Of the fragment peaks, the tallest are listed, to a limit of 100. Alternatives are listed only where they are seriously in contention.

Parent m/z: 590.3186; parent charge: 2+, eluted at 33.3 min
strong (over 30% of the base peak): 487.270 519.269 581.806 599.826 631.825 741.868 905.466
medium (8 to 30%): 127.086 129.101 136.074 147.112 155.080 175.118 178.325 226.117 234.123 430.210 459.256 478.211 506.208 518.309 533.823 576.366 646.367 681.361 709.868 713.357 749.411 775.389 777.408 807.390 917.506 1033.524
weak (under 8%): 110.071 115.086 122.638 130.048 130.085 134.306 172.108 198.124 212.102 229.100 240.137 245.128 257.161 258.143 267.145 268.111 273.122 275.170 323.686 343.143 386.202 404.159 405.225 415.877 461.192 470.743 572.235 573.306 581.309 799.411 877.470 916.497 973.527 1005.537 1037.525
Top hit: RTFLQMQQK [98%]
Modifications: none | Molecular formula: C51H86N16O14S | Calculated monoisotopic mass: 1178.6230 Da | Precursor mass error: -0.3 ppm | Explained intensity: 25% | Bond coverage: 6 of 8 | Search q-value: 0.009 | Measured neutral mass: 1178.623 Da | Residues the ladder does not order: R1-F3
Peaks accounted for:
129.101 y1-H2O
130.085 y1-NH3
147.112 y1
257.161 y2-H2O
258.143 y2-NH3
275.170 y2
323.686 b5++
386.202 y3-NH3
405.225 b3
518.309 b4
581.309 precursor-H2O++
581.806 precursor-NH3++
646.367 b5
749.411 a6
777.408 b6
877.470 a7
905.466 b7
1033.524 b8

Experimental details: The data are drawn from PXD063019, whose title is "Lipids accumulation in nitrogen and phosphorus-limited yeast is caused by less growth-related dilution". Organisms in this study: Yarrowia lipolytica and Rhodotorula toruloides. Recorded for this sample: strain: IFO0880; material: cells; method: label-free data-dependent acquisition, Orbitrap Fusion Lumos. Cleavage enzyme: trypsin. Fragmentation mode: HCD.